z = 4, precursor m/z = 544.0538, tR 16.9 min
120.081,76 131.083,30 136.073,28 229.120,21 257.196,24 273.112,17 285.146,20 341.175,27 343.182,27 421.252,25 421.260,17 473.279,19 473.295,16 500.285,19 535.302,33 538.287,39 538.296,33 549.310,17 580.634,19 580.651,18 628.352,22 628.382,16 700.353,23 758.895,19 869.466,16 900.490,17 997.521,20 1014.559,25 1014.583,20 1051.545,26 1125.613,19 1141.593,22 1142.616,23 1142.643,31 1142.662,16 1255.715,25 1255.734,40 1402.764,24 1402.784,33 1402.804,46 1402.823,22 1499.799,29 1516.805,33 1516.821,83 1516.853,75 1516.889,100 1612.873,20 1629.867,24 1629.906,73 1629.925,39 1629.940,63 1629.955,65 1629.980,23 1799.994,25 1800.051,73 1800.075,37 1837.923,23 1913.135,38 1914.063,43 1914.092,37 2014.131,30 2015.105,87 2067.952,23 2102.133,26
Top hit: ASTNGLINFIKQQREARVQ
ID confidence: secure
Not ruled out: -
Formula: C93H157N31O29 | Error: +4.5 ppm | Share of listed intensity explained: 40% | Bond coverage: 11 of 18 | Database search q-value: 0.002 | Protein: Glucose-6-phosphate isomerase (GPI, P06744) | Residues: 540-558 | Measured neutral mass: 2172.186 Da | Order not fixed by the main ion series: G5-L6, Q12-E15, A16-Q19
Fragment assignments:
2015.105 → y17
1516.821 → y12
120.081 → imm. F
1800.051 → y15
1914.063 → y16
1629.925 → y13
1402.784 → y11
1142.643 → y9
131.083 → a2
1499.799 → y12-NH3
2102.133 → y18
1051.545 → y18^2
1255.715 → y10
1014.559 → y8
1142.616 → b11-NH3
628.352 → y10^2
1141.593 → b11-H2O
229.120 → y2-NH3
997.521 → y8-NH3
1612.873 → y13-NH3
473.279 → y4
758.895 → y12^2
1125.613 → y9-NH3
900.490 → y15^2
869.466 → y7-NH3

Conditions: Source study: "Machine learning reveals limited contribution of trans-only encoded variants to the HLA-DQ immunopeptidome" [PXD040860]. This one is from Homo sapiens. Conditions of this sample: run type: fraction series; strain: IHW09004; material: HLA-homozygous B lymphoblastoid cells; medium: RPMI with 15% fetal bovine serum and sodium pyruvate; extract: HLA-DQ-bound peptides (SPVL3 antibody affinity eluate); fraction: RP-HPLC fraction 23. No protease was added before measurement. Measurements were performed with TripleTOF 5600 as the instrument.